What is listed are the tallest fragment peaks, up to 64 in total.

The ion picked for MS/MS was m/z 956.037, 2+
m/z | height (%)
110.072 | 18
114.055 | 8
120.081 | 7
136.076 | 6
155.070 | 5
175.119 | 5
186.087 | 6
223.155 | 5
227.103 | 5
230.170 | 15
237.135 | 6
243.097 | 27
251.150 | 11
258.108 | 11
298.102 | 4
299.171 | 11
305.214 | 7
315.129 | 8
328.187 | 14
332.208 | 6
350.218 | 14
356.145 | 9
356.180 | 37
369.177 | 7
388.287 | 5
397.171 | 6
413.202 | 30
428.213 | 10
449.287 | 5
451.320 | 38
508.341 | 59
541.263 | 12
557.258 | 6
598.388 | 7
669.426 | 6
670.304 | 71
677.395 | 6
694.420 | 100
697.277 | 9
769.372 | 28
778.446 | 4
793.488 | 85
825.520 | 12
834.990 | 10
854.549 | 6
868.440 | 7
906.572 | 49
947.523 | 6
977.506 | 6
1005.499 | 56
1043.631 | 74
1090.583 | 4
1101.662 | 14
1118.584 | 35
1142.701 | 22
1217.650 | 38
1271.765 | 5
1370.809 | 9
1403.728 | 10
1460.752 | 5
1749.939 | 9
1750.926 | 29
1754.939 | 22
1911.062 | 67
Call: [Acetyl]-AELGQEVVHLVWGK[TMTpro] 99%
Intensity explained: 84%
Source protein: Ubiquitin carboxyl-terminal hydrolase MINDY (MINDY3, A0A9F2NQV6)
Protein positions: 2-15
Taxon: Python bivittatus
Precursor neutral mass: 1910.059 Da
Residues whose order the peaks leave open: none
Ions assigned: 110.072 = imm H | 114.055 = b1 | 186.087 = internal-GQ | 223.155 = internal-HL-CO | 237.135 = internal-VH | 243.097 = b2 | 251.150 = internal-HL | 258.108 = internal-QE | 299.171 = internal-LGQ | 305.214 = whole tag | 315.129 = internal-GQE | 328.187 = a3 | 350.218 = internal-VHL | 356.180 = b3 | 413.202 = b4 | 428.213 = internal-ELGQ | 449.287 = internal-VVHL | 451.320 = y1 | 508.341 = y2 | 541.263 = b5 | 670.304 = b6 | 677.395 = y3-NH3 | 694.420 = y3 | 769.372 = b7 | 778.446 = y11++ | 793.488 = y4 | 834.990 = y12++ | 868.440 = b8 | 906.572 = y5 | 947.523 = precursor-NH3++ | 977.506 = a9 | 1005.499 = b9 | 1043.631 = y6 | 1090.583 = a10 | 1118.584 = b10 | 1142.701 = y7 | 1217.650 = b11 | 1370.809 = y9 | 1403.728 = b12 | 1460.752 = b13 | 1911.062 = precursor

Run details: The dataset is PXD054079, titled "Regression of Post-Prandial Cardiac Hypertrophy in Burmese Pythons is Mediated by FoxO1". Derived from Python bivittatus. Experimental condition: material: heart ventricle tissue; mixed: pooled feeding timepoints (TMT multiplex). The proteins had been digested by trypsin. Spectrometer: Q Exactive HF-X. Fragment peaks have been charge-reduced to 1+ wherever their charge could be determined.